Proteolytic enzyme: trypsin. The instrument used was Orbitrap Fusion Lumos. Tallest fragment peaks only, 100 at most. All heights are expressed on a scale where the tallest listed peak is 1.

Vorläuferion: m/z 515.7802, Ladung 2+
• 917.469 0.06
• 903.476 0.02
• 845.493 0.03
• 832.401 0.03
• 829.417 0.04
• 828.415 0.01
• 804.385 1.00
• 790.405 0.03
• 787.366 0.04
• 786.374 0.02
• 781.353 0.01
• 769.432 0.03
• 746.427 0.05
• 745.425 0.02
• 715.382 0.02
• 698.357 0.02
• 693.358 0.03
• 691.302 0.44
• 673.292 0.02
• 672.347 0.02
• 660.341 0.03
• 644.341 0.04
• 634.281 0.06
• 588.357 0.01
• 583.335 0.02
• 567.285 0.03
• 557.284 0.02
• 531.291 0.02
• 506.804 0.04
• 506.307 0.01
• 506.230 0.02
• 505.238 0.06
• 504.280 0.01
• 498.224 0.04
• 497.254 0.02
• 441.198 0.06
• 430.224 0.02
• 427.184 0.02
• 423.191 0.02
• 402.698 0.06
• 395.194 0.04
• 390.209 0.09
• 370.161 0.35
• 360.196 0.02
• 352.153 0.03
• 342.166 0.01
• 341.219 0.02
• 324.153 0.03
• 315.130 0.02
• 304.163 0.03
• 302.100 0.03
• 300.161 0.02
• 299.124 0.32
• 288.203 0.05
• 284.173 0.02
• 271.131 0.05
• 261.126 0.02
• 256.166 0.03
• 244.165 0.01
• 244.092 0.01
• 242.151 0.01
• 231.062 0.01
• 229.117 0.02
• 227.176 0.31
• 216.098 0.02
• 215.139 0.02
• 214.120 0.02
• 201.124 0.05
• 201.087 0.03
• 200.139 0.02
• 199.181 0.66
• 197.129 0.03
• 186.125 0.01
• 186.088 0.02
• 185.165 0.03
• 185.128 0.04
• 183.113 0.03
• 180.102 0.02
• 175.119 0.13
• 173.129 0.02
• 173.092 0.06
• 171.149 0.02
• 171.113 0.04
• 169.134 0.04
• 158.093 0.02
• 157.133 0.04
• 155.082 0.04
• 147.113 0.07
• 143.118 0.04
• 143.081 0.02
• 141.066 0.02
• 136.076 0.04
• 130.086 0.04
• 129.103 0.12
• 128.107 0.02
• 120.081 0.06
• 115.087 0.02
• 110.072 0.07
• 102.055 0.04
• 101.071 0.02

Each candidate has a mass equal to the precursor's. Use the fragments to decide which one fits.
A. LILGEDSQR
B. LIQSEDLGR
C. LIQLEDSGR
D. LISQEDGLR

A, LILGEDSQR.

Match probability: 0.99
Marked peaks: 175.12 = y1+, 390.21 = y3+, 505.24 = y4+, 634.28 = y5+, 691.30 = y6+, 804.39 = y7+, 402.70 = y7++, 917.47 = y8+, 227.18 = b2+, 158.09 = y1-NH3+, 673.29 = y6-H2O+, 786.37 = y7-H2O+, 787.37 = y7-NH3+, 199.18 = a2+, 143.12 = internal-LG-CO, 171.11 = internal-LG, 216.10 = internal-SQ, 302.10 = internal-GED, 101.07 = immonium Q, 102.06 = immonium E